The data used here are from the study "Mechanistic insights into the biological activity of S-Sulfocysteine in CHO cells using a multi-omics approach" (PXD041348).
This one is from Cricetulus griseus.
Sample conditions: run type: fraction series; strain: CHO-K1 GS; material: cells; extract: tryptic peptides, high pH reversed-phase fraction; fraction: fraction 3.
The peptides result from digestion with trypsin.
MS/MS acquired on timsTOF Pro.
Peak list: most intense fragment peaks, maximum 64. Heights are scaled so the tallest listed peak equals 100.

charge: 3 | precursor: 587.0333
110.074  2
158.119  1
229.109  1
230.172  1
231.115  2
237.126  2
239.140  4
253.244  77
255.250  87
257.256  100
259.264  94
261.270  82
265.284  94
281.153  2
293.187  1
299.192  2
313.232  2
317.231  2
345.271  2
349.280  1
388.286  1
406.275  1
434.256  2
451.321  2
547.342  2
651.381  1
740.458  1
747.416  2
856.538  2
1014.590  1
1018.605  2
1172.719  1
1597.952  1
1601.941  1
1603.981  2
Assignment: (+304.21)-EIAEK(+304.21)EK(+304.21) [low]; (+304.21)-ELAEK(+304.21)EK(+304.21) [low]
Measured neutral mass: 1758.078 Da
Matched peaks, assuming the first: 434.256 is b1, 451.321 is y1, 747.416 is b4, 547.342 is b2